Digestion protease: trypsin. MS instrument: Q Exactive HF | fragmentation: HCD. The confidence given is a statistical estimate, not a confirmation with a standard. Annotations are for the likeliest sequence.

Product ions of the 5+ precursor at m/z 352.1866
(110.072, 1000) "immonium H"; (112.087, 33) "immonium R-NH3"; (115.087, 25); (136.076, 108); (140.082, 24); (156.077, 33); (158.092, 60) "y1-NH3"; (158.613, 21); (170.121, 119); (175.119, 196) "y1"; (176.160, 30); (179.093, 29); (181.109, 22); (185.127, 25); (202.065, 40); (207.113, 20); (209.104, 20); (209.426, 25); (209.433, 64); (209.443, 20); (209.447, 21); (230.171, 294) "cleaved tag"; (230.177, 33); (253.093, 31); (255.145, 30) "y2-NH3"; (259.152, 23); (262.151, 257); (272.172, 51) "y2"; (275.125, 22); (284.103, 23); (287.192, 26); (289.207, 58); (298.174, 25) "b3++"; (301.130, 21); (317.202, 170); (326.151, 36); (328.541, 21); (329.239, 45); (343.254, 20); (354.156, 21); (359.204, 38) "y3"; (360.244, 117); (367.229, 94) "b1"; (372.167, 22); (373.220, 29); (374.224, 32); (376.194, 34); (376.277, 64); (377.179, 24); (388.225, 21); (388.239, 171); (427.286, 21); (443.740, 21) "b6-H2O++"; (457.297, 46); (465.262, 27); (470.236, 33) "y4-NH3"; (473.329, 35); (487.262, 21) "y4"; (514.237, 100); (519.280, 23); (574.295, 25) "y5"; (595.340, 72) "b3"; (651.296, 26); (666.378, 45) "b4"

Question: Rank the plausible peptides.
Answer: {"(tmt)-HLDAHTAAHSQSPR": 0.99}

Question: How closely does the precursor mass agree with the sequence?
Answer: The calculated m/z is 352.1866, so the error is -0.1 ppm.

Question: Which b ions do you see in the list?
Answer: b1, b3 and b4.

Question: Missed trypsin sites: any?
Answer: None.

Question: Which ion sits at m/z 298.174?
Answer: The annotation at m/z 298.174 is b3++, which stands for the first 3 residues (HLD), charge 2+.